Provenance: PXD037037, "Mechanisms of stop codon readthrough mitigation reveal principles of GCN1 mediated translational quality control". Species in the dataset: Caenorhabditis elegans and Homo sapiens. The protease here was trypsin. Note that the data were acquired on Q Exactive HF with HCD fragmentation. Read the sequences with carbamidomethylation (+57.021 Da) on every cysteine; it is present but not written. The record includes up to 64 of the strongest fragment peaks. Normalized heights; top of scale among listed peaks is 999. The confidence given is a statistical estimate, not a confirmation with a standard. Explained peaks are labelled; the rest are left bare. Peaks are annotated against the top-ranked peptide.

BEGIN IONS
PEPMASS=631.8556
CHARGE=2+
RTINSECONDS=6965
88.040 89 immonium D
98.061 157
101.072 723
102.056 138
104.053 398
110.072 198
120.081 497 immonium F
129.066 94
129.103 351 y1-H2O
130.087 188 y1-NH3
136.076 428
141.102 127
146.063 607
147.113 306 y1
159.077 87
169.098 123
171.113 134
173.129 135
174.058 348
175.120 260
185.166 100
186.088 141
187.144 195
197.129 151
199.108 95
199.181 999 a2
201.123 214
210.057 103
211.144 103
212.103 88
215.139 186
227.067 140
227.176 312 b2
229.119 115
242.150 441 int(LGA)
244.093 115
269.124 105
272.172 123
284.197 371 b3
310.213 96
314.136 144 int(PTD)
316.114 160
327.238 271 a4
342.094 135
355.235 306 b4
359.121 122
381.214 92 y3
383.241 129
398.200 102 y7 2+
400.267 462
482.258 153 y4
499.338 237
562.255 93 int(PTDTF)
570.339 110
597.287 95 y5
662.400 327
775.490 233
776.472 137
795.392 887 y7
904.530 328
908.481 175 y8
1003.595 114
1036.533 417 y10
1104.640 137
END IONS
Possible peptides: {"LLGALPTDTFSK": 0.99}
PTMs: none
Formula: C58H95N13O18
Monoisotopic mass: 1261.6918 Da
Precursor error: +3.8 ppm
Backbone bonds with an ion: 8 of 11
Protein's organism: Caenorhabditis elegans
Measured neutral mass: 1261.697 Da
Stretches of unproven order: P6-T7, F10-S11